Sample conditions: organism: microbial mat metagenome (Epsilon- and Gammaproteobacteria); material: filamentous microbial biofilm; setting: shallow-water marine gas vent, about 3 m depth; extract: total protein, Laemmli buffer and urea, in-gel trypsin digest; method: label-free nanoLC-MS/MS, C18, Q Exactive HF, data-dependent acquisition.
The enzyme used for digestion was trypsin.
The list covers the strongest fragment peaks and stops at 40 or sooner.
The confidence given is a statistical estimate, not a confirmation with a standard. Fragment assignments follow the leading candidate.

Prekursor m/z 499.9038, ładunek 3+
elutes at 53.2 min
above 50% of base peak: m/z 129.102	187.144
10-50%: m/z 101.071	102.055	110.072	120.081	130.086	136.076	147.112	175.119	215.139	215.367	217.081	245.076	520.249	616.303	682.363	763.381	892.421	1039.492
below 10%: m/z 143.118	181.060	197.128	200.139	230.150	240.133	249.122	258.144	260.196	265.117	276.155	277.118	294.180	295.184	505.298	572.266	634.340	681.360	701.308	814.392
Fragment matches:
* 102.06 = imm E
* 120.08 = imm F
* 129.10 = y1-H2O
* 130.09 = y1-NH3
* 147.11 = y1
* 187.14 = a2
* 197.13 = b2-H2O
* 215.14 = b2
* 217.08 = internal-DE-CO
* 230.15 = internal-TK
* 245.08 = internal-DE
* 249.12 = internal-EF-CO
* 258.14 = y2-H2O
* 276.16 = y2
* 277.12 = internal-EF
* 505.30 = y4
* 520.25 = y8++
* 634.34 = y5
* 763.38 = y6
* 892.42 = y7
* 1039.49 = y8
Ranking: {"TIDEFEEETKEK": "99%"}
Mods: none | Formula: C64H100N14O27 | Error: +0.9 ppm | Bond coverage: 8 of 11 | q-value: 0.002 | Neutral mass: 1496.690 Da